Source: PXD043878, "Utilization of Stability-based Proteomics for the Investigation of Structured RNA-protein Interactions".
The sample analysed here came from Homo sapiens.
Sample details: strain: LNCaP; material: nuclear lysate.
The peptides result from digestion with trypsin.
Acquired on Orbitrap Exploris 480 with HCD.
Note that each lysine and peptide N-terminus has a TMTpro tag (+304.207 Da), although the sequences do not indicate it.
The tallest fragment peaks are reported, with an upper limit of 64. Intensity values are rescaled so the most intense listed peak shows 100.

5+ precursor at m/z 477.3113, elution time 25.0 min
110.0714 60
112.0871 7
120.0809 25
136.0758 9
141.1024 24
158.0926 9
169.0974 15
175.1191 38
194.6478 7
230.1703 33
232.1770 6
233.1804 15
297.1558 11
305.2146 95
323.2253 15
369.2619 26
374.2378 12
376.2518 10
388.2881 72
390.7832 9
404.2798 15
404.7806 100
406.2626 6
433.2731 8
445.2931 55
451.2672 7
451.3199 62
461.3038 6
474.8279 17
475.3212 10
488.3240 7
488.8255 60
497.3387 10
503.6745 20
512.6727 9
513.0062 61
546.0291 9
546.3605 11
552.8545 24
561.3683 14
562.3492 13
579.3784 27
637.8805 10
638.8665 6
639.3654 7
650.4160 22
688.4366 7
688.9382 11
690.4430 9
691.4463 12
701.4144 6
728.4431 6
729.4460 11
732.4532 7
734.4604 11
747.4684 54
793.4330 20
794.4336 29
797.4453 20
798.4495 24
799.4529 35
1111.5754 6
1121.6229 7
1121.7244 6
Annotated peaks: y1 +K at 451.3199; y2 +Q at 579.3784; y3 +A at 650.4160; y4 +P at 747.4684; y4++ at 374.2378; b1++ +K at 369.2619; b2++ +A at 404.7806; b4++ +PA at 488.8255; b5++ +Q at 552.8545; b6+++ +K at 513.0062; b7+++ +V at 546.0291; y2-H2O at 561.3683; y2-NH3 at 562.3492; internal PAQ at 297.1558; cleaved tag at 305.2146; b7+++ M+1 at 546.3605
Sequences that fit:
  KAPAQKVPAQK [0.99]
Monoisotopic mass: 2381.5265 Da
Precursor error: -2.7 ppm
Matched intensity: 44%
Cleavages seen: 9 of 10
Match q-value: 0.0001
Protein match: Large ribosomal subunit protein eL14 (RPL14, P50914)
Position in protein: 172-182
Species: Homo sapiens
Measured neutral mass: 2381.520 Da
Stretches of unproven order: P3-A4